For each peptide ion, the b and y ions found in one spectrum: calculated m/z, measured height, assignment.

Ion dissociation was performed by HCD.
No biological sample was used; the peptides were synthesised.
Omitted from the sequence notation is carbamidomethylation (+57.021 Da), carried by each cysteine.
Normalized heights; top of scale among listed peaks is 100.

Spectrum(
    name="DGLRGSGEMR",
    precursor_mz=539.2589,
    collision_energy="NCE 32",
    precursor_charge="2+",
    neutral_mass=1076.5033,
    data=[(173.056,1,"b2"),(175.119,8,"y1"),(286.140,1,"b3"),(306.159,31,"y2"),(386.683,1,"b8^2"),(396.693,1,"y7^2"),(442.241,2,"b4"),(453.235,1,"y8^2"),(481.745,100,"y9^2"),(492.223,1,"y4"),(579.255,1,"y5"),(586.294,1,"b6"),(636.277,10,"y6"),(643.316,2,"b7"),(772.358,23,"b8"),(903.399,4,"b9")]
)

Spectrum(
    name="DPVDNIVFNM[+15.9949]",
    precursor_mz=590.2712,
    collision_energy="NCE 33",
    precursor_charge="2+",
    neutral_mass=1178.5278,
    data=[(166.053,100,"y1"),(213.087,11,"b2"),(280.096,48,"y2"),(312.155,23,"b3"),(427.165,28,"y3"),(541.225,38,"b5"),(654.309,75,"b6"),(753.378,34,"b7")]
)

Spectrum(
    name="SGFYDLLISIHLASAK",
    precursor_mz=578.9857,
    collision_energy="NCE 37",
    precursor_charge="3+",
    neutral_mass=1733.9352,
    data=[(145.061,13,"b2"),(147.113,10,"y1"),(218.150,6,"y2"),(292.129,25,"b3"),(305.182,10,"y3"),(313.685,14,"y6^2"),(370.227,3,"y7^2"),(376.219,22,"y4"),(413.743,16,"y8^2"),(470.285,18,"y9^2"),(489.303,29,"y5"),(526.827,8,"y10^2"),(570.219,4,"b5"),(583.369,5,"y11^2"),(626.362,52,"y6"),(640.882,4,"y12^2"),(680.369,5,"b12^2"),(722.414,6,"y13^2"),(739.446,18,"y7"),(826.478,100,"y8"),(939.562,75,"y9"),(1052.646,30,"y10"),(1165.730,5,"y11"),(1280.757,5,"y12")]
)

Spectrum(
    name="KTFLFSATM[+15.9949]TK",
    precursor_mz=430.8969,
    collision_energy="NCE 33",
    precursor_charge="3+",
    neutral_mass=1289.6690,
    data=[(147.113,90,"y1"),(230.150,32,"b2"),(248.160,46,"y2"),(248.625,3,"y4^2"),(284.144,2,"y5^2"),(327.660,2,"y6^2"),(377.218,31,"b3"),(395.196,34,"y3"),(490.302,100,"b4"),(496.244,96,"y4"),(567.281,56,"y5"),(654.313,71,"y6"),(724.403,3,"b6"),(795.440,2,"b7"),(801.381,5,"y7")]
)

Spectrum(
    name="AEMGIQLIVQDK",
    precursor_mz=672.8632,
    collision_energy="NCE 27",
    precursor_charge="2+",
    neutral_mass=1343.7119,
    data=[(147.113,9,"y1"),(201.087,83,"b2"),(262.140,20,"y2"),(332.127,11,"b3"),(389.149,36,"b4"),(390.198,30,"y3"),(422.250,3,"y7^2"),(478.792,4,"y8^2"),(489.267,65,"y4"),(502.233,19,"b5"),(572.823,51,"y10^2"),(602.351,48,"y5"),(630.292,11,"b6"),(637.345,3,"y11^2"),(715.435,55,"y6"),(743.376,15,"b7"),(843.493,100,"y7"),(856.460,9,"b8"),(955.528,4,"b9"),(956.578,23,"y8"),(1013.599,82,"y9"),(1083.587,2,"b10"),(1144.639,46,"y10")]
)

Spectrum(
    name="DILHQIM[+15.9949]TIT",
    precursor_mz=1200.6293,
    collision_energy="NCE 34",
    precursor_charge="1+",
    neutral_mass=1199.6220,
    data=[(229.118,6,"b2"),(342.202,3,"b3"),(479.261,58,"b4"),(481.233,1,"y4"),(594.317,1,"y5"),(607.320,100,"b5"),(720.404,45,"b6"),(722.375,5,"y6"),(859.434,9,"y7"),(867.439,13,"b7"),(968.487,7,"b8"),(972.518,2,"y8"),(1081.571,5,"b9")]
)

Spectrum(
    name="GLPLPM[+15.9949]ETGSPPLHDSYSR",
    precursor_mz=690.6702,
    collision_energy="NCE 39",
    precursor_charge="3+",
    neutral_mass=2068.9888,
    data=[(171.113,11,"b2"),(175.119,32,"y1"),(262.151,8,"y2"),(268.166,31,"b3"),(382.670,39,"y6^2"),(425.214,5,"y3"),(439.212,5,"y7^2"),(487.738,15,"y8^2"),(512.246,70,"y4"),(536.265,100,"y9^2"),(579.781,7,"y10^2"),(608.291,6,"y11^2"),(627.273,65,"y5"),(658.815,11,"y12^2"),(723.336,4,"y13^2"),(764.332,59,"y6"),(796.854,8,"y14^2"),(877.416,22,"y7"),(974.469,66,"y8"),(1071.522,92,"y9"),(1158.554,13,"y10"),(1215.575,26,"y11"),(1316.623,15,"y12"),(1445.666,11,"y13")]
)

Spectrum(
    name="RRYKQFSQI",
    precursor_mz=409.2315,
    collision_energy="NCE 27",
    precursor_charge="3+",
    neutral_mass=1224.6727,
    data=[(132.102,21,"y1"),(302.688,2,"b4^2"),(366.717,8,"b5^2"),(440.251,22,"b6^2"),(457.243,2,"y7^2"),(476.273,1,"b3"),(483.767,38,"b7^2"),(547.796,100,"b8^2")]
)

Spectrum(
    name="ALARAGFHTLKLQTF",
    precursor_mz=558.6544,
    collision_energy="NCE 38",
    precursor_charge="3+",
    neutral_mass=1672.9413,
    data=[(166.086,95,"y1"),(185.128,25,"b2"),(256.166,3,"b3"),(267.134,41,"y2"),(412.267,9,"b4"),(412.730,43,"b8^2"),(463.254,79,"b9^2"),(519.796,28,"b10^2"),(540.325,18,"b6"),(583.843,11,"b11^2"),(636.372,10,"y5"),(640.385,28,"b12^2"),(687.394,100,"b7"),(704.415,7,"b13^2"),(749.456,8,"y6"),(824.453,15,"b8"),(850.503,10,"y7"),(925.500,7,"b9"),(1038.584,11,"b10")]
)

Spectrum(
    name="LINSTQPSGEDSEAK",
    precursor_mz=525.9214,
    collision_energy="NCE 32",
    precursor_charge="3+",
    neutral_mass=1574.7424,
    data=[(147.113,10,"y1"),(218.150,7,"y2"),(227.175,9,"b2"),(341.218,100,"b3"),(434.225,6,"y4"),(460.204,21,"y9^2"),(529.298,2,"b5"),(549.251,7,"y5"),(657.357,5,"b6"),(678.294,3,"y6"),(735.316,20,"y7"),(822.348,18,"y8"),(919.400,38,"y9")]
)

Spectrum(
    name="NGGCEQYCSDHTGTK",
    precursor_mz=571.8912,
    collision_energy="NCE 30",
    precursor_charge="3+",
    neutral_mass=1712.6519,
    data=[(147.113,15,"y1"),(172.072,64,"b2"),(229.093,39,"b3"),(305.182,20,"y3"),(373.177,21,"y7^2"),(406.230,25,"y4"),(453.193,67,"y8^2"),(534.724,91,"y9^2"),(543.289,27,"y5"),(598.754,55,"y10^2"),(658.315,30,"y6"),(663.275,83,"y11^2"),(743.290,70,"y12^2"),(745.348,77,"y7"),(771.801,69,"y13^2"),(800.312,100,"y14^2"),(905.378,79,"y8"),(1068.442,64,"y9")]
)

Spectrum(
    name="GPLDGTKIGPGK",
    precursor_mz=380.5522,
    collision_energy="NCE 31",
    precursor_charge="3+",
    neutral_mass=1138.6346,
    data=[(147.113,18,"y1"),(151.097,1,"y3^2"),(155.081,79,"b2"),(179.608,1,"y4^2"),(204.134,15,"y2"),(236.150,2,"y5^2"),(268.166,6,"b3"),(300.197,6,"y6^2"),(301.187,38,"y3"),(350.721,7,"y7^2"),(358.208,100,"y4"),(379.232,44,"y8^2"),(383.193,6,"b4"),(391.724,1,"b8^2"),(420.235,1,"b9^2"),(436.745,50,"y9^2"),(440.214,1,"b5"),(468.761,1,"b10^2"),(471.293,53,"y5"),(493.287,29,"y10^2"),(497.272,10,"b11^2"),(541.262,1,"b6"),(541.814,2,"y11^2"),(599.388,21,"y6"),(669.357,3,"b7"),(700.435,8,"y7"),(757.457,32,"y8"),(782.441,1,"b8"),(839.462,2,"b9"),(872.484,29,"y9"),(985.568,1,"y10")]
)

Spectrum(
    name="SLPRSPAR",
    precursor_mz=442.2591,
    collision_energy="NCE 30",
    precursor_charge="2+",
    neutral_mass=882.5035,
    data=[(175.119,100,"y1"),(201.123,23,"b2"),(342.201,52,"y6^2"),(343.209,7,"y3"),(430.241,18,"y4"),(454.277,11,"b4"),(683.395,8,"y6"),(709.399,43,"b7")]
)